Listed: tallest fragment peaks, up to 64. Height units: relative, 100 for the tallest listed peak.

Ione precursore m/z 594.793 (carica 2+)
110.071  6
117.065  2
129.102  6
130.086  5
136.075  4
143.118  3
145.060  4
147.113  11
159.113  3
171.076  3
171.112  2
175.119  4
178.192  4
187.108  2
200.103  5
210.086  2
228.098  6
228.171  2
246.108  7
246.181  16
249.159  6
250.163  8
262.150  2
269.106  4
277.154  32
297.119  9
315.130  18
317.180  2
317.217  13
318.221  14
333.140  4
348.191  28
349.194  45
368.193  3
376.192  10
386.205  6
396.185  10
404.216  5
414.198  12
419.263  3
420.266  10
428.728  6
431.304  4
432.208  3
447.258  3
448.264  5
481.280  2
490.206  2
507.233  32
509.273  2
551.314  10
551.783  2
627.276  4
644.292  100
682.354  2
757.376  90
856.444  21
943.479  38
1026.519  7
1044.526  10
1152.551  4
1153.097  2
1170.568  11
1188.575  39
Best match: SGTSVLHMNSR
Estimated probability: 99%
Could also be: none close
Theoretical neutral mass: 1187.5717 Da; Explained intensity: 59%; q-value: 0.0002; Order not fixed by the main ion series: S1-G2
Peak labels: 110.07 is H immonium | 117.07 is a2 | 145.06 is b2 | 159.11 is int SV-CO | 175.12 is y1 | 187.11 is int SV | 228.10 is b3-H2O | 246.11 is b3 | 262.15 is y2 | 269.11 is int HM | 315.13 is b4-H2O | 333.14 is b4 | 376.19 is y3 | 404.22 is a5 | 414.20 is b5-H2O | 428.73 is y7^2 | 432.21 is b5 | 490.21 is y4-NH3 | 507.23 is y4 | 644.29 is y5 | 682.35 is b7 | 757.38 is y6 | 856.44 is y7 | 943.48 is y8 | 1026.52 is y9-H2O | 1044.53 is y9 | 1188.58 is precursor

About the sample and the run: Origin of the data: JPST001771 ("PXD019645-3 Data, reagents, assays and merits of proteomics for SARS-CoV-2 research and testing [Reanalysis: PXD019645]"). Recorded for this sample: material: cells. Digestion enzyme: trypsin. Measured on Orbitrap Fusion Lumos.